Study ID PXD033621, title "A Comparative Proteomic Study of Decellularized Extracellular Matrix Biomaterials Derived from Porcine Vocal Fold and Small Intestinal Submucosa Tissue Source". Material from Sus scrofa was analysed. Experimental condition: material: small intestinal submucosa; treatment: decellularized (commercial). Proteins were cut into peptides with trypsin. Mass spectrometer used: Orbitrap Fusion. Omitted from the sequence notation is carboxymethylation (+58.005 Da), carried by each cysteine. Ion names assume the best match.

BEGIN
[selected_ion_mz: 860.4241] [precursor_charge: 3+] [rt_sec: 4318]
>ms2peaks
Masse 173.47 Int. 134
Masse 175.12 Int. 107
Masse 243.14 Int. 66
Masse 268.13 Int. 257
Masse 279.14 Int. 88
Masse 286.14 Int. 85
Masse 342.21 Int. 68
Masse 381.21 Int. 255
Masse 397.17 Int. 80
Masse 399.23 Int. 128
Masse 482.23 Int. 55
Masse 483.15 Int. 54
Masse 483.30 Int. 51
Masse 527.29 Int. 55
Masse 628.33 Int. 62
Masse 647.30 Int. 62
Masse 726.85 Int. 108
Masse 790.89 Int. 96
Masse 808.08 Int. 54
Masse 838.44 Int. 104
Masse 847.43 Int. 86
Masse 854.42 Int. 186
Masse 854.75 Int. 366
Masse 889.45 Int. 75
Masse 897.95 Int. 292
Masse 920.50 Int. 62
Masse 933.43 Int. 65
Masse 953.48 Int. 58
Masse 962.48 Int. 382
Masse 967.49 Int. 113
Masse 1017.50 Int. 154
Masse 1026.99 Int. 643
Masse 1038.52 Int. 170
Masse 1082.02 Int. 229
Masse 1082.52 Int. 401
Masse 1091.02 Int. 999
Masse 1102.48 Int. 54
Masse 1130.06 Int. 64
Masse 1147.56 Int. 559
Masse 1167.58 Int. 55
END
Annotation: y(1) +R at 175.12 | y(7) at 838.44 | y(8) +E at 967.49 | y(9) +A at 1038.52 | y(10) +E at 1167.58 | y(12)++ +RE at 726.85 | y(13)++ +Q at 790.89 | y(14)++ +L at 847.43 | y(15)++ +T at 897.95 | y(16)++ +E at 962.48 | y(17)++ +E at 1026.99 | y(18)++ +Q at 1091.02 | y(19)++ +L at 1147.56 | y(20)+++ +K at 808.08 | b(2) +(fo)-EK at 286.14 | b(3) +L at 399.23 | b(4) +Q at 527.29 | y(15)-NH3++ at 889.45 | y(16)-H2O++ at 953.48 | y(18)-H2O++ at 1082.02 | y(18)-NH3++ at 1082.52 | b(2)-H2O at 268.13 | b(3)-H2O at 381.21 | prec-H2O+++ at 854.42 | prec-NH3+++ at 854.75
Match: (fo)-EKLQEETLQREEAESTLQSFR
Est. probability: 55%
Runners-up: EK(fo)LQEETLQREEAESTLQSFR (25%)